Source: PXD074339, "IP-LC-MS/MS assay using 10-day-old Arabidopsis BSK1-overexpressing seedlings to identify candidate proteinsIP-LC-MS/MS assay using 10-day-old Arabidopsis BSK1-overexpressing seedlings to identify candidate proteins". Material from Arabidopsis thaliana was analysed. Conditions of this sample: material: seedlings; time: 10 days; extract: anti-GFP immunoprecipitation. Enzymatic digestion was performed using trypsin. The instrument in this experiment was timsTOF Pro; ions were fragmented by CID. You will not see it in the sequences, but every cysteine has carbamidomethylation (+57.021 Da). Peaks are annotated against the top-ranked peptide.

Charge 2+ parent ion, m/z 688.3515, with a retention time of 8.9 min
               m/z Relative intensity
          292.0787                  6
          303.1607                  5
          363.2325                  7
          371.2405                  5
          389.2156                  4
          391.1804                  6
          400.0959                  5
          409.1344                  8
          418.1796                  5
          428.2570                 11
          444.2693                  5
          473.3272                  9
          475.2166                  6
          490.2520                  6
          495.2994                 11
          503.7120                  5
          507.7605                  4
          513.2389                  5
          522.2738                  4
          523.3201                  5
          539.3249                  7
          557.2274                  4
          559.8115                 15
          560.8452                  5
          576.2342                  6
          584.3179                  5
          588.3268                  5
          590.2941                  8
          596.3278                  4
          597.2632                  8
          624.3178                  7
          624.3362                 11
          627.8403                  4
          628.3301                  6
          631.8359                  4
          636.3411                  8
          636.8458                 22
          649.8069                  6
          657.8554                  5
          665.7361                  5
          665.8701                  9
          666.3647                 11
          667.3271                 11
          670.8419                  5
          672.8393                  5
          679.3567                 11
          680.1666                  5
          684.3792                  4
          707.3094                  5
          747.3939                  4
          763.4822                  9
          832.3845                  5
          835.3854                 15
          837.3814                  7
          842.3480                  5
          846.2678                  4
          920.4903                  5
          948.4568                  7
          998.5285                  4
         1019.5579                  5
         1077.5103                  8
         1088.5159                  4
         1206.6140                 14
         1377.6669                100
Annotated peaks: {"y5": 707.3094, "y6 +Q": 835.3854, "y7 +L": 948.4568, "y8 +E": 1077.5103, "b4": 428.2570, "b5-18": 523.3201, "precursor-18^2": 679.3567}
Suggested sequence: AVKELQDECRK
Match confidence: fairly confident, 90%
Next best: none
Modified residues: only the fixed ones | Formula: C56H98N18O20S | Calculated monoisotopic mass: 1374.6925 Da | Share of listed intensity explained: 12% | Bonds covered: 4 of 10 | Neutral mass: 1374.688 Da